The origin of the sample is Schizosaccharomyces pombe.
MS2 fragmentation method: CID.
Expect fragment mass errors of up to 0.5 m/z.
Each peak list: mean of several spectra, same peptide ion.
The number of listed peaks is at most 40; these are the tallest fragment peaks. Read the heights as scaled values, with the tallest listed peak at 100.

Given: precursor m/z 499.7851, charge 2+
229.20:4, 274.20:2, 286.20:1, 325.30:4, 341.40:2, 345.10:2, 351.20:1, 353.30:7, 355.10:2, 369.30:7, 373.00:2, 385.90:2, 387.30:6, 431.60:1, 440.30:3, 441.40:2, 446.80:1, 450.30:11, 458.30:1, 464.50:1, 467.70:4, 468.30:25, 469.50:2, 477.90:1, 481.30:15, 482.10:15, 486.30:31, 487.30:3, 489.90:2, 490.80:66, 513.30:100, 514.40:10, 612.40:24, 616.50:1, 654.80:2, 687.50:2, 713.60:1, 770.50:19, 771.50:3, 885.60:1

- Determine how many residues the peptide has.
  10 residues in total.

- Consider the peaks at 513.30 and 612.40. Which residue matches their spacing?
  The gap equals 99.10 and corresponds to valine (V), which has a residue mass of 99.07.

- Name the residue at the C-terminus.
  R, arginine.

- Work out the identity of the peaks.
  274.20 (y2), 513.30 (y5), 612.40 (y6), 770.50 (y8), 229.20 (b2), 387.30 (b4), 486.30 (b5), 369.30 (b4-H2O), 468.30 (b5-H2O), 490.80 (prec-H2O²⁺), 487.30 (b5 isotope), 514.40 (y5 isotope), 771.50 (y8 isotope)

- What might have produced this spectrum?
  LDGTVPAAVR
ID confidence: 0.99
Next best: n/a

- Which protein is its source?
  Chromodomain helicase hrp3 (hrp3, O14139), residues 736 to 745.

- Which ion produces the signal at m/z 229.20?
  The annotation at m/z 229.20 is b2, which stands for the first 2 residues (LD), charge 1+.